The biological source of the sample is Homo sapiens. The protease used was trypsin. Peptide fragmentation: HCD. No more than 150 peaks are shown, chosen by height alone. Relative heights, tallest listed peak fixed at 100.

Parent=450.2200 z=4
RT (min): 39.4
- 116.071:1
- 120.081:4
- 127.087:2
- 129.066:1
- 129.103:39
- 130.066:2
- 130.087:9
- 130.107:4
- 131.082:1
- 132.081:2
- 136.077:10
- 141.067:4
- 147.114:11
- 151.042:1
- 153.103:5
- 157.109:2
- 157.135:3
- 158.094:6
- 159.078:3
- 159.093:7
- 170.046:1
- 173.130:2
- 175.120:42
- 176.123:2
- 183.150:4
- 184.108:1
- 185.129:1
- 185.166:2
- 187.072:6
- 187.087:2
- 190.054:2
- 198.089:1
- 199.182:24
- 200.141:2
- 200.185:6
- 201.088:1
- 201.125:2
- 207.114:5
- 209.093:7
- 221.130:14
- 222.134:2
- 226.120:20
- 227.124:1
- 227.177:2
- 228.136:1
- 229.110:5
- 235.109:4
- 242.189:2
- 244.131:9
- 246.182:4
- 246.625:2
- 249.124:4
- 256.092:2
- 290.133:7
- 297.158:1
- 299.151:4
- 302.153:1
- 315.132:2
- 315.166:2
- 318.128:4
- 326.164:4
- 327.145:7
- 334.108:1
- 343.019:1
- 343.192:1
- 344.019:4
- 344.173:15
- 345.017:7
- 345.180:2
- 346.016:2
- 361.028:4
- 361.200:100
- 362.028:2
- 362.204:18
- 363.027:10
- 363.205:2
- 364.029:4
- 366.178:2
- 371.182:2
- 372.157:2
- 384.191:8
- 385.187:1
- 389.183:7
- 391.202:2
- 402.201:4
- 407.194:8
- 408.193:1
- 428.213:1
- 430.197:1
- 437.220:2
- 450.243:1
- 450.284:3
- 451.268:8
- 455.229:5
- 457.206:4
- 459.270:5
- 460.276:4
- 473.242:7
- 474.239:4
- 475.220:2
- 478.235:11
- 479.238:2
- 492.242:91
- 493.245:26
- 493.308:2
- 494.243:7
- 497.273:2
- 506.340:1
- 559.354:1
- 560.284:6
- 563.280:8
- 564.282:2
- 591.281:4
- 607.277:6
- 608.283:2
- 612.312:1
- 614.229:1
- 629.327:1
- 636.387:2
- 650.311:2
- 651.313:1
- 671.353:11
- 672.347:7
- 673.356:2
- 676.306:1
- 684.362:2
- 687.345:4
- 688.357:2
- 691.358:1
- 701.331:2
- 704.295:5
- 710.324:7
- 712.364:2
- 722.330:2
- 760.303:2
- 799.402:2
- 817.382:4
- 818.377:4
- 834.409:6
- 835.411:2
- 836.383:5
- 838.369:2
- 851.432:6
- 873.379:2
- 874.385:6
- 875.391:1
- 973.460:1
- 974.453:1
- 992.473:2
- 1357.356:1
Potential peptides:
1. DKYAENLKGESAMWR	90%
Modifications: none | Calculated monoisotopic mass: 1796.8516 Da | Error: -0.4 ppm | Matched intensity: 57% | Bond coverage: 11 of 14 | Protein: Golgin subfamily A member 2 (GOLGA2, Q08379) | Residues: 394-408 | Species: Homo sapiens | Measured neutral mass: 1796.851 Da
Peak assignments: 131.082: internal SA-CO, 136.077: immonium Y, 141.067: internal SA-H2O, 157.109: y1-H2O, 158.094: y1-NH3, 159.078: internal SA, 159.093: immonium W, 175.120: y1, 176.123: y1 M+1, 187.072: internal GE, 200.141: internal NL-CO, 201.088: internal AE, 207.114: internal YA-CO, 226.120: b2-H2O, 227.124: b2-H2O M+1, 228.136: internal NL, 235.109: internal YA, 242.189: internal LK, 244.131: b2, 246.625: y3^2, 290.133: internal MW-CO, 297.158: internal KGE-H2O, 315.132: internal AEN, 315.166: internal KGE, 318.128: internal MW, 343.192: y2-H2O, 344.173: y2-NH3, 345.180: y2-NH3 M+1, 361.200: y2, 362.204: y2 M+1, 363.205: internal KYA, 389.183: b3-H2O, 402.201: internal KGES, 407.194: b3, 473.242: b8-NH3^2, 475.220: y3-NH3, 478.235: b4, 479.238: b4 M+1, 492.242: y3, 493.245: y3 M+1, 563.280: y4, 564.282: y4 M+1, 607.277: b5, 608.283: b5 M+1, 650.311: y5, 651.313: y5 M+1, 687.345: y12-H2O^2, 704.295: b6-NH3, 817.382: b7-NH3, 818.377: y7-H2O, 834.409: b7, 835.411: b7 M+1, 836.383: y7